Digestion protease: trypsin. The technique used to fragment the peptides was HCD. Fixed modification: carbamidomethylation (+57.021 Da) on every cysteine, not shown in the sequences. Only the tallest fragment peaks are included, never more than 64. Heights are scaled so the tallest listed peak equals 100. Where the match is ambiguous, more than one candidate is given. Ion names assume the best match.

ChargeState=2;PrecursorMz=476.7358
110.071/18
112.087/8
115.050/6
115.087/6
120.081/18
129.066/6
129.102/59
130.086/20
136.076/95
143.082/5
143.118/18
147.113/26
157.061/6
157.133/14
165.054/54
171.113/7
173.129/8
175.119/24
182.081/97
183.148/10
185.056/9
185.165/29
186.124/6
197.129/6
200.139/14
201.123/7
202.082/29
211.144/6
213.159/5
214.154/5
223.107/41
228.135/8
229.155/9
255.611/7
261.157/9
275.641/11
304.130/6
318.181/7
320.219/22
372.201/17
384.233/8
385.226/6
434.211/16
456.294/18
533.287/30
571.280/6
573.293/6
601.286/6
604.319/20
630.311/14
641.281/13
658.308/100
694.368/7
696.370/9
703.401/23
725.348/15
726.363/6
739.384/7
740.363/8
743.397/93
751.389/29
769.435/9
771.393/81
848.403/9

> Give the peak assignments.
658.31 [b6], 182.08 [y1], 136.08 [Y immonium], 743.40 [a7], 771.39 [b7], 630.31 [a6], 200.14 [a2], 641.28 [b6-NH3], 228.14 [b2], 384.23 [b3], 112.09 [R-NH3 immonium], 573.29 [a5], 601.29 [b5]

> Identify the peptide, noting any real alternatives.
NLRGCGLY (99%)

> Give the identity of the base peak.
At m/z 658.308 the ion is b6, which denotes the first 6 residues (NLRGCG), charge 1+.

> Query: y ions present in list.
y1.

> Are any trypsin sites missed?
1; cleavage was missed after R3.

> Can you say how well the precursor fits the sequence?
Referenced to the computed m/z of 476.7371, the error is -2.7 ppm.